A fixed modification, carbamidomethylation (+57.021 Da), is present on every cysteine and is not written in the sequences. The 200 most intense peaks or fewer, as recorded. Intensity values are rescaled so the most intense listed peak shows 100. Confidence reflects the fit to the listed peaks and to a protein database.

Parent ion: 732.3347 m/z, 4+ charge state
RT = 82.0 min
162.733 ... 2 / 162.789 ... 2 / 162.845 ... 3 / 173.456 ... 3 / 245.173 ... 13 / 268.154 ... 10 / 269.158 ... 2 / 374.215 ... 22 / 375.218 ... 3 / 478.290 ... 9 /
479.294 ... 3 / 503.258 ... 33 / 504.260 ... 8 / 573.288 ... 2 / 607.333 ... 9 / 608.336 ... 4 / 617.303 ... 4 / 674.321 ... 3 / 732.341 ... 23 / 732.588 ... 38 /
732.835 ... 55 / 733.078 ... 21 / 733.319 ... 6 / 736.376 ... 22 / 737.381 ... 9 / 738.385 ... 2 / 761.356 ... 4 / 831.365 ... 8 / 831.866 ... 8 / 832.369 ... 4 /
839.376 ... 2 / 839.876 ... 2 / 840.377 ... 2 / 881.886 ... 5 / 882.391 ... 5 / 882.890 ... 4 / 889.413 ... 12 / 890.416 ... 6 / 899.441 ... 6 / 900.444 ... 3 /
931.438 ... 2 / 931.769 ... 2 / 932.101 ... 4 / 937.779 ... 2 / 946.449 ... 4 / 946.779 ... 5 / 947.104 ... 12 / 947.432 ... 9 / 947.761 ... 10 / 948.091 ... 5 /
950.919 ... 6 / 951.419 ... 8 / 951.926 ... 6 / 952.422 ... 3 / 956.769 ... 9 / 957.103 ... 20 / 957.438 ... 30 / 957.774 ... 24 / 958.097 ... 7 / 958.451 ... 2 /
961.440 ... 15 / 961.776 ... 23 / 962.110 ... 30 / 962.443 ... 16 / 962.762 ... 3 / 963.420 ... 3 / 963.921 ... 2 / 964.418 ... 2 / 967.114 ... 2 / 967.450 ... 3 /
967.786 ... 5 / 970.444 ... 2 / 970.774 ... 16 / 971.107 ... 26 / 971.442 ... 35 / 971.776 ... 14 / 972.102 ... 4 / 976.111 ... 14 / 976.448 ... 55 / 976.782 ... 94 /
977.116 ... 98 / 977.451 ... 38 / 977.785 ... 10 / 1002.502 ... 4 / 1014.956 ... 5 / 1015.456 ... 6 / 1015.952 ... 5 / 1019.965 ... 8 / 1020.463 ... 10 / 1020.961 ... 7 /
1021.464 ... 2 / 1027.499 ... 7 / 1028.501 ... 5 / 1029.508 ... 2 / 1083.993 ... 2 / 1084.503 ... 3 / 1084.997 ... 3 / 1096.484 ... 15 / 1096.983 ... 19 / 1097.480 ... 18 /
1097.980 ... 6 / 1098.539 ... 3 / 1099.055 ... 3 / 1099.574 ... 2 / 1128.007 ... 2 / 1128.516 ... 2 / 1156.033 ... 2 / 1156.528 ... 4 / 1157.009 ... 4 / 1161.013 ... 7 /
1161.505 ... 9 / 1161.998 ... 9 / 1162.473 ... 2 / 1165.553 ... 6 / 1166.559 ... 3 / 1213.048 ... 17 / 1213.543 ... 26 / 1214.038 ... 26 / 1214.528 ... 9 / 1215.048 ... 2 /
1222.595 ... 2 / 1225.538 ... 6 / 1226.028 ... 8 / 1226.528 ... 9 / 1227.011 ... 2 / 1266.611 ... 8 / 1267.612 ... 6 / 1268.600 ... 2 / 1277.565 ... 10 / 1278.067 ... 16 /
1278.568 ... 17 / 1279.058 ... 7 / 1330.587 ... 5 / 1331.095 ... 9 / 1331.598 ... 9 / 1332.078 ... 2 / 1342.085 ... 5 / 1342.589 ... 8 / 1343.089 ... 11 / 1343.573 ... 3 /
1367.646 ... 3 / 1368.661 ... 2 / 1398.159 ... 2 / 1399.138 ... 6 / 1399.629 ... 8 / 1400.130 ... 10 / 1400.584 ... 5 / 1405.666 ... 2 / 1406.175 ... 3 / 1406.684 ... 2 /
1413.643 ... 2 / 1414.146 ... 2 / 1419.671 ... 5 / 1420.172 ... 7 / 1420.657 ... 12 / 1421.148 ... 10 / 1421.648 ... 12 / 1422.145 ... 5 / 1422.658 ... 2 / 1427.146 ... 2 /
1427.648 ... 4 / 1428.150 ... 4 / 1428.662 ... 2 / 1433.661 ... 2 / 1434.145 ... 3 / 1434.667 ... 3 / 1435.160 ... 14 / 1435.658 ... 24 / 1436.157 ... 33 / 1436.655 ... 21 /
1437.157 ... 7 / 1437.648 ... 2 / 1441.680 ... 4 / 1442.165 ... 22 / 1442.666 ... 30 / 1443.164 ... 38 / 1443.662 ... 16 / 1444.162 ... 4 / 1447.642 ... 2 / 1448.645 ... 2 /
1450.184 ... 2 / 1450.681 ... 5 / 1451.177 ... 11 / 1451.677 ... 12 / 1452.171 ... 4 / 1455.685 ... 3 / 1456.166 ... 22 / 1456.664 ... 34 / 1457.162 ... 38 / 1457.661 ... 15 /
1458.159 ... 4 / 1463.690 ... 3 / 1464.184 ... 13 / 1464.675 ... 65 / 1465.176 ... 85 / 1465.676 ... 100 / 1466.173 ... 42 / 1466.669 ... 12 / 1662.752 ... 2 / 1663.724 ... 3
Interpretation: AREENGSQLYTTNMCAGQYEELPHK 0.99
Modifications: only the fixed ones
Molecular formula: C122H188N36O44S2
Precursor error: +2.6 ppm
Share of listed intensity explained: 28%
Cleavages seen: 18 of 24
From protein: Metabotropic glycine receptor (Gpr158, Q8C419)
Residues: 1093-1117
Precursor neutral mass: 2925.310 Da
Order taken from the database: A1-R2, N13-G17, L22-P23
Peaks accounted for: c2 at 245.173, z2 at 268.154, z2 isotope at 269.158, c3 at 374.215, c3 isotope at 375.218, z4 at 478.290, z4 isotope at 479.294, c4 at 503.258, c4 isotope at 504.260, z5 at 607.333, z5 isotope at 608.336, c5 at 617.303, c6 at 674.321, z6 at 736.376, z6+H at 737.381, z6+H isotope at 738.385, c7 at 761.356, z14++ at 831.365, z14++ isotope at 831.866, z14++ 2nd isotope at 832.369, z15++ at 881.886, z15++ isotope at 882.391, z15++ 2nd isotope at 882.890, c8 at 889.413, c8 isotope at 890.416, z7 at 899.441, z7+H at 900.444, c17++ at 950.919, c17++ isotope at 951.419, c17++ 2nd isotope at 951.926, c17++ 3rd isotope at 952.422, p+++ at 976.111, c9 at 1002.502, c18++ at 1014.956, c18++ isotope at 1015.456, c18++ 2nd isotope at 1015.952, z17++ at 1019.965, z17++ isotope at 1020.463, z17++ 2nd isotope at 1020.961, z17++ 3rd isotope at 1021.464, z8 at 1027.499, z8+H at 1028.501, z8+H isotope at 1029.508, z18++ at 1083.993, z18++ isotope at 1084.503, z18++ 2nd isotope at 1084.997, c19++ at 1096.484, c19++ isotope at 1096.983, c19++ 2nd isotope at 1097.480, c19++ 3rd isotope at 1097.980, z20++ at 1156.033, z20++ isotope at 1156.528, c20++ at 1161.013, c20++ isotope at 1161.505, c20++ 2nd isotope at 1161.998, c10 at 1165.553, c10 isotope at 1166.559, z21++ at 1213.048, z21++ isotope at 1213.543, z21++ 2nd isotope at 1214.038, c21++ at 1225.538, c11 at 1266.611, c11 isotope at 1267.612, z22++ at 1277.565, z22++ isotope at 1278.067, z22++ 2nd isotope at 1278.568, c23++ at 1330.587, c23++ isotope at 1331.095, c23++ 2nd isotope at 1331.598, z23++ at 1342.085, z23++ isotope at 1342.589, z23++ 2nd isotope at 1343.089, c12 at 1367.646, c12 isotope at 1368.661, c24++ at 1399.138, c24++ isotope at 1399.629, c24++ 2nd isotope at 1400.130, z12+H at 1447.642, z12+H isotope at 1448.645

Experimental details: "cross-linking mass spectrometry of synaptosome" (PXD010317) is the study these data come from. Sample from Mus musculus. The protein sample was treated with trypsin for digestion. Instrument: LTQ Orbitrap Elite; fragmentation: ETD.